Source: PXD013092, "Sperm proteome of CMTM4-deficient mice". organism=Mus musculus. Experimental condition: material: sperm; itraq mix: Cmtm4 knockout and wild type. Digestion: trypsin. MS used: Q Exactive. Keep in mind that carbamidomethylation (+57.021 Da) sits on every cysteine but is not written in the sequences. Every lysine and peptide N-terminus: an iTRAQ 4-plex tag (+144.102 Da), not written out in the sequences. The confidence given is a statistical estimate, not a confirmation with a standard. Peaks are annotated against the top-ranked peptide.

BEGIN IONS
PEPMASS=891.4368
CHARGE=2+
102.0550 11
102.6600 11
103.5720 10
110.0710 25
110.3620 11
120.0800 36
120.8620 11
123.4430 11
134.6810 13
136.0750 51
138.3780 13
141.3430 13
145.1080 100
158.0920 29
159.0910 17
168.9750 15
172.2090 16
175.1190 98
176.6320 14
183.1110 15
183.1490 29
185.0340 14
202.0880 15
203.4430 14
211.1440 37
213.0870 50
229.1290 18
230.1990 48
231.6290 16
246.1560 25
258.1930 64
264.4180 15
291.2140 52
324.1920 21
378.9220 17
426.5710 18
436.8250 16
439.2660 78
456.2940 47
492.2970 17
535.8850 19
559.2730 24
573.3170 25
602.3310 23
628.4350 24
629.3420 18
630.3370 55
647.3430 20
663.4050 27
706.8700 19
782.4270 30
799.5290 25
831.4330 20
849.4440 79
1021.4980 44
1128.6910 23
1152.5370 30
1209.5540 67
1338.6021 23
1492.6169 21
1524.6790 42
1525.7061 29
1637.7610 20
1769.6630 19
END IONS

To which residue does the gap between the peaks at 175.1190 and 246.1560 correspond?
The spacing comes out at 71.0370. That corresponds to alanine (A), residue mass 71.0371.

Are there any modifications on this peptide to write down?
No, there is none to report.

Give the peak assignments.
immonium E 102.06, immonium Y 136.08, intact tag 145.11, y1-NH3 158.09, immonium W 159.09, y1 175.12, internal-PL-CO 183.15, internal-PL 211.14, y2-NH3 229.13, a1 230.20, y2 246.16, b1 258.19, y4-NH3 439.27, y4 456.29, b3 573.32, y5-NH3 602.33, b4 630.34, y7-H2O 831.43, y7 849.44, y9 1021.50, y10 1152.54, y11 1209.55, y12 1338.60, y13 1524.68

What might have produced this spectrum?
LWEGMGDETYPLAR (confident, 99%)

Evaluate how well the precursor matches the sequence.
With a calculated m/z of 891.4361, the error comes to +0.8 ppm.

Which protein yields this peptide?
Diacylglycerol kinase epsilon (Dgke, Q9R1C6), residues 455 to 468.